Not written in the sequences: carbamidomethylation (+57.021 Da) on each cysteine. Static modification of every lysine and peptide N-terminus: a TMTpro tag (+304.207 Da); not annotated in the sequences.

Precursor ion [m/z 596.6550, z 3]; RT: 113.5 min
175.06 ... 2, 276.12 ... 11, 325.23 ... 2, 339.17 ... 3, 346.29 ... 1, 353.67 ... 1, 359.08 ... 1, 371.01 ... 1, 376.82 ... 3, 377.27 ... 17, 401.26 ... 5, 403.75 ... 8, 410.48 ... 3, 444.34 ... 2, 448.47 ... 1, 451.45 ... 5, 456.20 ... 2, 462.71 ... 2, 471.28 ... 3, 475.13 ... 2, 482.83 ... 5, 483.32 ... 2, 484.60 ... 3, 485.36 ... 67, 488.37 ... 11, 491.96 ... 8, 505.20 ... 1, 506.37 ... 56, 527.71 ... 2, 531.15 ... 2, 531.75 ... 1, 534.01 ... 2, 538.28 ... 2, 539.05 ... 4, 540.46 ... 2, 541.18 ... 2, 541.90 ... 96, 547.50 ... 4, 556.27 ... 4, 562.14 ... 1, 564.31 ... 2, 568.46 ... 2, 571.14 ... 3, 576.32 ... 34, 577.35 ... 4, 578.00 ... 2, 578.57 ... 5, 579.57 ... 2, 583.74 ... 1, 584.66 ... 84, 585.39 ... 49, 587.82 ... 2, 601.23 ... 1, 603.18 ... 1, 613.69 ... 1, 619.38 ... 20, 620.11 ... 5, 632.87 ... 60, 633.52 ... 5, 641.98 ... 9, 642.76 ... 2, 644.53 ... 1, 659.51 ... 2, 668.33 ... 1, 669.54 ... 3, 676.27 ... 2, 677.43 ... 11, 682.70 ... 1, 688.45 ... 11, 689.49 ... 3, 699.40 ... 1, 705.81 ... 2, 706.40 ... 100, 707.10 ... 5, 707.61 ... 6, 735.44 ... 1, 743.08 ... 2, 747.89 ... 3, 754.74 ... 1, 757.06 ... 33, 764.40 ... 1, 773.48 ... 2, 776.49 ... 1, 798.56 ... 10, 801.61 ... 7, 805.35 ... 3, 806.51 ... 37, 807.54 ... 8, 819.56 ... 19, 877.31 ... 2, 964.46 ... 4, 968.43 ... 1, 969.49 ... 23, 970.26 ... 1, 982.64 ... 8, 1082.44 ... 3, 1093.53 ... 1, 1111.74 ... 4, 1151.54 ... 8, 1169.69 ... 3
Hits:
- SWVEYLSLETTR (99%)
Modified residues: only the fixed ones
Chemical formula: C75[13C]7H127N17[15N]2O25
Mass error: +0.3 ppm
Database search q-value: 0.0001
Fragment matches:
mz,ion
276.12,y2
377.27,y3
401.26,y7-H2O++
403.75,b4++
410.48,y7++
482.83,y8-H2O++
485.36,b5++
488.37,y4-H2O
491.96,y8++
506.37,y4
541.90,b6++
556.27,y9++
576.32,b7-H2O++
585.39,b7++
619.38,y5
632.87,b8-H2O++
641.98,b8++
677.43,b3
688.45,y6-H2O
689.49,y6-H2O isotope
706.40,y6 or b9++
747.89,b10-H2O++
757.06,b10++
798.56,b11-H2O++
806.51,b4
819.56,y7
969.49,b5
982.64,y8
1111.74,y9
1169.69,b7

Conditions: Material from Mus musculus was analysed. Sample conditions: material: retina; mixed conditions: nine mouse strains at 4, 12 and 18 months, both sexes, plus pooled carrier channel. Protease for the digest: trypsin. Fragmentation: CID; instrument: Orbitrap Eclipse. MS2 resolution: low (0.5 m/z tolerance).